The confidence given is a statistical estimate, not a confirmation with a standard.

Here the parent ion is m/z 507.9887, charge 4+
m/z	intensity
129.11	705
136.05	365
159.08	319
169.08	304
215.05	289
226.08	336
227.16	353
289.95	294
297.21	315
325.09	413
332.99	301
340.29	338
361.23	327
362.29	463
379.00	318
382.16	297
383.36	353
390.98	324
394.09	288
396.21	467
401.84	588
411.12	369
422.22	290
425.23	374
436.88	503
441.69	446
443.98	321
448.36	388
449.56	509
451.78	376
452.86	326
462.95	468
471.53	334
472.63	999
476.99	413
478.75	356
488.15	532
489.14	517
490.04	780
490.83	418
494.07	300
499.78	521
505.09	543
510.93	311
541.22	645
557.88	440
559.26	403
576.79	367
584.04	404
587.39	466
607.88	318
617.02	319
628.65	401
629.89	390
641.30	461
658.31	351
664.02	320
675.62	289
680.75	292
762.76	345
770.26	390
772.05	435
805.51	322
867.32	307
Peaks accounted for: none
First choice: no reliable match
Measured neutral mass: 2027.926 Da

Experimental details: The sample originates from Mus musculus. Sample details: strain: iRin37-WT (rat insulinoma cell line); material: cells, immunoprecipitated Cx37 gel band; genotype: doxycycline-inducible wild type Cx37; time: 24 h doxycycline induction; extract: Cx37 immunoprecipitation, in-gel trypsin digest. The mass spectrometer used for acquisition was Orbitrap Fusion Lumos. Fragment masses are of low resolution, good to about 0.5 m/z.